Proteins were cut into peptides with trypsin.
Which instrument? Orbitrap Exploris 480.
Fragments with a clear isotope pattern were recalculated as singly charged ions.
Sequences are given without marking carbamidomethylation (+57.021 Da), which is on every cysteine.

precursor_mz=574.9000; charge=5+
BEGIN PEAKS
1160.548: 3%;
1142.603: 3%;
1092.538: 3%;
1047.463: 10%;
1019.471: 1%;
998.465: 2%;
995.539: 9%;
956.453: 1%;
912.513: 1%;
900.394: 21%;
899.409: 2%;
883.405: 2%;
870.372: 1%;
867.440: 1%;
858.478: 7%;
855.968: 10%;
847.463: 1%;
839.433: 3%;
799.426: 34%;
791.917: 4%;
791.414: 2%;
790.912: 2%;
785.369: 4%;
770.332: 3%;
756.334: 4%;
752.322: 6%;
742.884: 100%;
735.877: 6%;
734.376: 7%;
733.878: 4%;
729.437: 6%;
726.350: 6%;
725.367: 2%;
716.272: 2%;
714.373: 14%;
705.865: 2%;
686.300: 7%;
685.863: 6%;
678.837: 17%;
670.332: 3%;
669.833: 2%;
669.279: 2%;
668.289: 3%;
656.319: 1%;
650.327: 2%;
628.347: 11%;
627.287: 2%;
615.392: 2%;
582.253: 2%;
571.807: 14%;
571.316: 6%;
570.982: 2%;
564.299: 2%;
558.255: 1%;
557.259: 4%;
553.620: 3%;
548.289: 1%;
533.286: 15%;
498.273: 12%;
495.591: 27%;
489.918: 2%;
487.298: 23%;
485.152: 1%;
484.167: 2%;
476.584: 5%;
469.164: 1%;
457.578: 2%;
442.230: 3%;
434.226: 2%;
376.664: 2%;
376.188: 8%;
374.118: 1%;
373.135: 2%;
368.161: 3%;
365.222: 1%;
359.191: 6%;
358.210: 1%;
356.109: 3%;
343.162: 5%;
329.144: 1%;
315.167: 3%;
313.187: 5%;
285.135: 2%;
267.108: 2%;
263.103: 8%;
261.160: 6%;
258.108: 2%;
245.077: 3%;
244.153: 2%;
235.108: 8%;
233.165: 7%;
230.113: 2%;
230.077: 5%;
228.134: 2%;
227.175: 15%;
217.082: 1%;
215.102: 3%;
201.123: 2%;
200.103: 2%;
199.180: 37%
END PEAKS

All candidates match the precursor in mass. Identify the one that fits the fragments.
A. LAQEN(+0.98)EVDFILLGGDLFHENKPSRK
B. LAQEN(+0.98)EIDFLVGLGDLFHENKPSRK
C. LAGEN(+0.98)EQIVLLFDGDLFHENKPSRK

Option A, LAQEN(+0.98)EVDFILLGGDLFHENKPSRK.

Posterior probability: 98%
Peak assignments:
y13^2 742.884
int(IL-CO) 199.180
y14^2 799.426
y13^3 495.591
y4 487.298
b8 900.394
y14^3 533.286
int(IL) 227.175
y12^2 714.373
y9^2 571.807
y8^2 498.273
y10^2 628.347
b9 1047.463
y15^2 855.968
y8 995.539
int(DF-CO) 235.108
int(DFI) 376.188
int(DF) 263.103
b6 686.300
y13-NH3^2 734.376
int(FI-CO) 233.165
y7 858.478
y11^2 685.863
int(FI) 261.160
y6 729.437
int(GGD) 230.077
int(LGGD) 343.162
y12^3 476.584
b3 313.187
b5 557.259
y13-H2O^2 733.878
b7 785.369
b6-H2O 668.289
b4 442.230
int(VD) 215.102
b10 1160.548
int(EN(+0.98)) 245.077
int(EN(+0.98)E-H2O) 356.109
y9 1142.603
y15^3 570.982
y5 615.392
int(QEN(+0.98)) 373.135
y11^3 457.578
int(QE) 258.108
int(LGG) 228.134
y14-NH3^2 isotope 791.414
int(FH) 285.135
y12-NH3^2 705.865
int(AQ) 200.103
int(QE-CO) 230.113
int(HE) 267.108
y4^2 244.153
y14-NH3^2 790.912
b6-NH3 669.279
y16^2 912.513
int(EN(+0.98)E) 374.118
int(EN(+0.98)-CO) 217.082
int(AQE) 329.144
a9 1019.471
y6^2 365.222